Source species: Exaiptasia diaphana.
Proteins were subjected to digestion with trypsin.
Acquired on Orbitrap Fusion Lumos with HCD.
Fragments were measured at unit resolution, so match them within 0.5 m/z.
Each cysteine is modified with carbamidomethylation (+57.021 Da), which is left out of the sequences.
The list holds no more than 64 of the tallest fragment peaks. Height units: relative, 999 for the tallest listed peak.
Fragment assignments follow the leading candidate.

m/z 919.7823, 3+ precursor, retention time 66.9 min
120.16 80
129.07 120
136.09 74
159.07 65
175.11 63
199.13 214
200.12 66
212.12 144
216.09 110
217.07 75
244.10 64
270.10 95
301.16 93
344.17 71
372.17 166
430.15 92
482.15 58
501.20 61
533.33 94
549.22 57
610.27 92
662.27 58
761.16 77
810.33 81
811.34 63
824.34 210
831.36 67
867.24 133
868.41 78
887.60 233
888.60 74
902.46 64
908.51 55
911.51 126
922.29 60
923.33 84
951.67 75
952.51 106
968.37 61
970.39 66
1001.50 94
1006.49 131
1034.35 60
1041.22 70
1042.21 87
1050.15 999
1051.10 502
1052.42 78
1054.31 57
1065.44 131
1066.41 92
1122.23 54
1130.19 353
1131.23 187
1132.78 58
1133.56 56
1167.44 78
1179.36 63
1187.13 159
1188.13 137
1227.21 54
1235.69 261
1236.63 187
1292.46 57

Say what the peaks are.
[(136.09, "imm(Y)"), (175.11, "y(1)+"), (199.13, "b(2)-H2O+"), (270.10, "b(3)-H2O+"), (533.33, "y(10)++"), (610.27, "y(5)+"), (824.34, "y(22)+++"), (867.24, "y(8)+"), (868.41, "y(8)+ 13C"), (887.60, "y(16)++"), (968.37, "y(9)+"), (1001.50, "y(18)++"), (1041.22, "y(19)-H2O++"), (1050.15, "y(19)++"), (1065.44, "y(10)+"), (1066.41, "y(10)+ 13C"), (1130.19, "y(20)++"), (1187.13, "y(21)++"), (1235.69, "y(22)++ or b(11)-H2O+")]

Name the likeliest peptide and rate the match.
{"DTAPNCPVELRPDLNPTSGIQSYGR": 0.99}

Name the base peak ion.
Peak m/z 1050.15 -> y(19)++: the last 19 residues (PVELRPDLNPTSGIQSYGR), charge 2+.

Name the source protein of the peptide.
Uncharacterized protein (A0A913WQ40), residues 244 to 268.

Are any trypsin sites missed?
No missed cleavages.